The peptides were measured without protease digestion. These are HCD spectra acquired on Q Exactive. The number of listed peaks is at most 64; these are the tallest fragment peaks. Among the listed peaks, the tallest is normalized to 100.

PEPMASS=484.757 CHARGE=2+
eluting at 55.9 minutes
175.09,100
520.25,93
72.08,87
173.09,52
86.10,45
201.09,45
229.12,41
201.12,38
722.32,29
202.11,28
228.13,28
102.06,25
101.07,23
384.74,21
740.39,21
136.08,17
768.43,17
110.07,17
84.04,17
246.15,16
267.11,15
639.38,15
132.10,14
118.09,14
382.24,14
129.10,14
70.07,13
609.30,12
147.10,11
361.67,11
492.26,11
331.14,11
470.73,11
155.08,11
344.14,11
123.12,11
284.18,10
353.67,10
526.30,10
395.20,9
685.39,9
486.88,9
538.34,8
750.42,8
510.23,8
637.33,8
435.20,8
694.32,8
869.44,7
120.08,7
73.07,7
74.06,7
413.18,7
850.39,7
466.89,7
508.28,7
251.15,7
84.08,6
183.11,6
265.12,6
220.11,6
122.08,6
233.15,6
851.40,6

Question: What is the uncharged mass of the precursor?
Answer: Mass (neutral) 967.499 Da, computed as (m/z − 1.00728) × 2.

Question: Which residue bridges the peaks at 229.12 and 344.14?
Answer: The gap is 115.02, which matches aspartate (D), residue mass 115.03.

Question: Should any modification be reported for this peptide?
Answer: Nope.

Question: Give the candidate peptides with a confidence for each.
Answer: VEDVASHVL (95%)

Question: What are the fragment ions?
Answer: 72.08 is V immonium | 84.04 is E-H2O immonium | 86.10 is L/I immonium | 102.06 is E immonium | 110.07 is H immonium | 132.10 is y1+ | 201.12 is a2+ | 228.13 is y4++ | 229.12 is b2+ | 344.14 is b3+ | 395.20 is VASH internal | 508.28 is y5-H2O+ | 526.30 is y5+ | 740.39 is y7+ | 869.44 is y8+
Another precursor seems to contribute: AEETGVHII/2 at m/z 484.76, with 201.09 is b2+ | 382.24 is y3+ | 538.34 is y5+ | 639.38 is y6+ | 768.43 is y7+